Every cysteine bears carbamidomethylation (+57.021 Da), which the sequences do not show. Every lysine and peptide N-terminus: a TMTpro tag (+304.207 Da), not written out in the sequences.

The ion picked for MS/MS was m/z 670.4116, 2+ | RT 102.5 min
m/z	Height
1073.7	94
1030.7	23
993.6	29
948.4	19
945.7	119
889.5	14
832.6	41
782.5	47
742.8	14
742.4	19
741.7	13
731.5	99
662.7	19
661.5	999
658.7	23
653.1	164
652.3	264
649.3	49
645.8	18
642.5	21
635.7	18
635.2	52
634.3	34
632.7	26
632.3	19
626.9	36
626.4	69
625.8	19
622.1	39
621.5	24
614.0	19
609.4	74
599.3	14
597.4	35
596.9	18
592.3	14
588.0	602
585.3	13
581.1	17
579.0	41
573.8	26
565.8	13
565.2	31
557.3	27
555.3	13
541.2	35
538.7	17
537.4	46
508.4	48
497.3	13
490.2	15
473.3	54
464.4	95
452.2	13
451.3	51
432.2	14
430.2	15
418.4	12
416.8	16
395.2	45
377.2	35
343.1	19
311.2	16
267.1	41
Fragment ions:
- 267.1: y2 +TF
- 395.2: y3 +Q
- 508.4: y4 +L
- 609.4: y5 +T
- 731.5: b4
- 832.6: b5 +T
- 945.7: b6 +L
- 1073.7: b7 +Q
- 377.2: y3-H2O
- 661.5: p-H2O++
Leading candidate: ITLVTLQTF
Estimated confidence: secure
Mods: only the fixed ones
Calculated mass: 1338.8083 Da
Matched intensity: 40%
Backbone bonds with an ion: 4 of 8
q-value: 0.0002
From protein: 2-phospho-L-lactate guanylyltransferase (KY5_5734c, A0A291QGL8)
Organism: Streptomyces formicae
Order not fixed by the main ion series: I1-V4, T8-F9

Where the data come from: The biological material was derived from Streptomyces formicae. Experimental condition: material: whole-cell biomass; medium: SFM agar; time: 5 days growth. Digestion protease: trypsin. Acquired on Orbitrap Eclipse with CID. Fragment m/z values are accurate only to about 0.5.